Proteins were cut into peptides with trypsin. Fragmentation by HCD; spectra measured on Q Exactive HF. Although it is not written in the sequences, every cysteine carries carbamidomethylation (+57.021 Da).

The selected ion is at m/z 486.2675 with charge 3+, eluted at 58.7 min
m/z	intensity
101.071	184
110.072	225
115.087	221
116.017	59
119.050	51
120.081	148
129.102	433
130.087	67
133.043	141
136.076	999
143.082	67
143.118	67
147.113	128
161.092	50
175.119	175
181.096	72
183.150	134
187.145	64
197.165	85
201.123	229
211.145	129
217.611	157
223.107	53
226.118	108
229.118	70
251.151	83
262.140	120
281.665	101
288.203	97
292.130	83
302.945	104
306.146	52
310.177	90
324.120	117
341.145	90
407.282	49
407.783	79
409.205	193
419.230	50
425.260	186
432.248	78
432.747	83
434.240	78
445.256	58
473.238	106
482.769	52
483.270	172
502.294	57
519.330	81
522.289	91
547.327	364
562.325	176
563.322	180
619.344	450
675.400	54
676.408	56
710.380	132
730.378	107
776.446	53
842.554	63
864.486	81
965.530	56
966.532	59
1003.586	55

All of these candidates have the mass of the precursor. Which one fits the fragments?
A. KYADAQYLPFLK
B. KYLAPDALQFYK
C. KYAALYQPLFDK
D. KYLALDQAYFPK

Final answer: C, KYAALYQPLFDK. The number of matched b and y ions is 1 for A, 2 for B, 9 for C and 1 for D.

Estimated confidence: firm, 99%
Labelled peaks: 101.071 -> immonium Q; 120.081 -> immonium F; 129.102 -> y(1)-H2O; 130.087 -> y(1)-NH3; 136.076 -> immonium Y; 147.113 -> y(1); 262.140 -> y(2); 306.146 -> int. YAA; 310.177 -> y(5)^2; 409.205 -> y(3); 419.230 -> int. YAAL; 434.240 -> b(4); 473.238 -> int. PLFD; 519.330 -> a(5); 522.289 -> y(4); 547.327 -> b(5); 619.344 -> y(5); 710.380 -> b(6); 730.378 -> y(6)-NH3